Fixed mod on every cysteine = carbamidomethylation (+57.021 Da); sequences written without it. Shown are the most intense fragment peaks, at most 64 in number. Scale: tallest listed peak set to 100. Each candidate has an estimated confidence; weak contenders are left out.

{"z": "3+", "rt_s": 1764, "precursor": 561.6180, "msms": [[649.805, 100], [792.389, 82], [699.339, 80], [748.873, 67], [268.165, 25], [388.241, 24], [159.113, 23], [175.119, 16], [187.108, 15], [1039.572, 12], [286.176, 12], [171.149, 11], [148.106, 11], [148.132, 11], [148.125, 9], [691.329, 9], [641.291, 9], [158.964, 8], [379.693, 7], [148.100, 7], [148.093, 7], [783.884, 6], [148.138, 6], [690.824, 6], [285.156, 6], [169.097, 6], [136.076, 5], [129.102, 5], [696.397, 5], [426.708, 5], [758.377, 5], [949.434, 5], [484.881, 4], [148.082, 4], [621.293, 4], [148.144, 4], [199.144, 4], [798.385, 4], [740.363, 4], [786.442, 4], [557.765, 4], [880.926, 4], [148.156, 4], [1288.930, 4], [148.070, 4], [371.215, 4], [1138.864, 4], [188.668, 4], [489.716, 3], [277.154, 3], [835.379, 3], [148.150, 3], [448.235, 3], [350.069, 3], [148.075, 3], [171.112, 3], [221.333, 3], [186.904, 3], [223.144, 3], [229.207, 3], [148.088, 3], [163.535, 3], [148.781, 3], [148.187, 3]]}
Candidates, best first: {"VSVVGQFNYWDGRR": "99%"}
PTMs: none | Precursor error: -0.2 ppm | Protein match: 1,4-alpha-glucan branching enzyme GlgB (glgB, Q8X6X6) | Protein's organism: Escherichia coli | Residues whose order the peaks leave open: Q6-N8, Y9-D11, G12-R13
Assigned peaks:
- y1 +R, 175.119
- y3 +GR, 388.241
- y6^2 +YWD, 426.708
- y9^2 +QFN, 621.293
- y10^2 +G, 649.805
- y11^2 +V, 699.339
- y12^2 +V, 748.873
- y13^2 +S, 792.389
- b2 +VS, 187.108
- b3 +V, 286.176
- y3-NH3, 371.215
- y6-NH3, 835.379
- y7-NH3, 949.434
- y10-NH3^2, 641.291
- y11-NH3^2, 690.824
- y12-NH3^2, 740.363
- b2-H2O, 169.097
- b3-H2O, 268.165
- a2, 159.113
- internal VV-CO, 171.149
- internal VV, 199.144
- internal VGQ, 285.156
- imm. Y, 136.076
- y11-NH3^2 isotope, 691.329

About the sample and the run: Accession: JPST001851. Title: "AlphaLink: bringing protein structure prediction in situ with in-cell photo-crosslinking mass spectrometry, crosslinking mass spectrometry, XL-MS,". Sampled organism(s): Escherichia coli. Escherichia coli K12 cells were grown with the photo-reactive amino acid photo-leucine and UV crosslinked in vivo; the membrane fraction was digested and crosslinked peptides enriched by strong cation exchange and size-exclusion chromatography. The crosslinks serve as distance restraints for AlphaLink, a modified AlphaFold2 that integrates experimental contacts into structure prediction. Sample details: run type: fraction series; strain: K12; material: cells; treatment: photo-leucine labelling and in-cell UV crosslinking; dose: 0.75 mM photo-leucine; time: 22 h growth; medium: M9 minimal medium with 0.2% glucose; extract: membrane fraction, crosslinked peptides enriched by SCX and SEC; fraction: SCX18_SEC6. The digestion used trypsin. MS/MS acquired on Orbitrap Fusion Lumos.